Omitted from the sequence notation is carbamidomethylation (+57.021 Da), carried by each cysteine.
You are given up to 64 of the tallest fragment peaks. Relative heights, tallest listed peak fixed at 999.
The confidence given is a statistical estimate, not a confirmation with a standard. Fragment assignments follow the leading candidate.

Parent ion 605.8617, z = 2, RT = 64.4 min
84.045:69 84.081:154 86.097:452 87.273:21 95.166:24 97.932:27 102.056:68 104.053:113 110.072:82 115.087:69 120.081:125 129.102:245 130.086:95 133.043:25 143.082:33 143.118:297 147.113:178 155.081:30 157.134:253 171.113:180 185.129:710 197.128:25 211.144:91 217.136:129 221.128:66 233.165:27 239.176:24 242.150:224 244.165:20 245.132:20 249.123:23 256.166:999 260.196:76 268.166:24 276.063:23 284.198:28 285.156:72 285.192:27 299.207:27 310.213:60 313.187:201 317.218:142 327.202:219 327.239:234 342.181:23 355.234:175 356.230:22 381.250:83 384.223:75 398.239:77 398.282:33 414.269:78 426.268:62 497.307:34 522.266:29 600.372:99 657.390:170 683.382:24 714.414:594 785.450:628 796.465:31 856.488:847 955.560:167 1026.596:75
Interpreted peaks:
- 147.113: y1 +K
- 260.196: y2 +I
- 317.218: y3 +G
- 600.372: y6 +PSV
- 657.390: y7 +G
- 714.414: y8 +G
- 785.450: y9 +A
- 856.488: y10 +A
- 955.560: y11 +V
- 1026.596: y12 +A
- 185.129: b2 +LA
- 256.166: b3 +A
- 355.234: b4 +V
- 426.268: b5 +A
- 497.307: b6 +A
- 129.102: y1-H2O
- 130.086: y1-NH3
- 299.207: y3-H2O
- 384.223: y9-H2O^2
- 157.134: a2
- 327.239: a4
- 115.087: internal AA-CO
- 143.082: internal AA
- 143.118: internal AV-CO
- 155.081: internal GP
- 171.113: internal AV
- 242.150: internal AAV
- 313.187: internal AAVA
- 84.081: imm K-NH3
- 86.097: imm L/I
Peptide matches:
1. LAAVAAGGPSVGIK (firm, 99%)
PTMs: none
Calculated mass: 1209.7081 Da
Share of listed intensity explained: 80%
Bonds covered: 10 of 13
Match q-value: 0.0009
Organism: Nematostella vectensis
Neutral mass: 1209.709 Da
Order taken from the database: L1-A2, P9-V11

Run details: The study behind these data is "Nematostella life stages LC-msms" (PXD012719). Organism of origin: Nematostella vectensis. Protease: trypsin. Fragmentation was carried out by HCD, with Q Exactive as the instrument.